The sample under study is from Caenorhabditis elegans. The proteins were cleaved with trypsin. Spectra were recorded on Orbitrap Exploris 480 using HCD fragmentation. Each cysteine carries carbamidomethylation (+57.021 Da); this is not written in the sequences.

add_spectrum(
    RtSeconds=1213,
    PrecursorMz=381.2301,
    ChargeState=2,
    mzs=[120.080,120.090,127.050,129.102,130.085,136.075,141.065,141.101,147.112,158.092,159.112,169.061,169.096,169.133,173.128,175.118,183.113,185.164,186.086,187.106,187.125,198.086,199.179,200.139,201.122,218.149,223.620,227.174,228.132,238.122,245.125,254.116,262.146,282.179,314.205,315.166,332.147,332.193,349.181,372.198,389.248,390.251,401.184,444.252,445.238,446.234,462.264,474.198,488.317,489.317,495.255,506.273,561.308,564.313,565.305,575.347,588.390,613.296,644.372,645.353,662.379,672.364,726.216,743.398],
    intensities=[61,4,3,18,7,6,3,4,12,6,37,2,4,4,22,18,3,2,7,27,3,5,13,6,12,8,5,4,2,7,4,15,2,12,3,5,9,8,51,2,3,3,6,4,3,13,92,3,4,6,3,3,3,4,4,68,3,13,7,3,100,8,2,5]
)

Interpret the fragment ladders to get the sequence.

The neutral mass is 760.446 Da for the 2+ precursor at m/z 381.2301.

Beginning at water plus a proton (19.018), read the y ions from the C-terminus:
y1 175.118: +156.100 = R
y2 262.146: +87.028 = S
y3 349.181: +87.035 = S
y4 462.264: +113.083 = L/I
y5 575.347: +113.083 = L/I
y6 662.379: +87.032 = S
Gap from the last y ion to MH+: 99.07 = V

Calculated mass 760.444 Da; matched peptide VSIISSR. The masses do not tell L from I, so that choice is not read from the ladders.

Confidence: 99%
Marked peaks:
mz,ion
175.118,y1
262.146,y2
349.181,y3
462.264,y4
575.347,y5
662.379,y6
187.106,b2
158.092,y1-NH3
245.125,y2-NH3
444.252,y4-H2O
445.238,y4-NH3
644.372,y6-H2O
645.353,y6-NH3
169.096,b2-H2O
282.179,b3-H2O
159.112,a2
173.128,internal SI-CO
183.113,internal SI-H2O
199.179,internal II-CO
201.122,internal SI
227.174,internal II
314.205,internal SII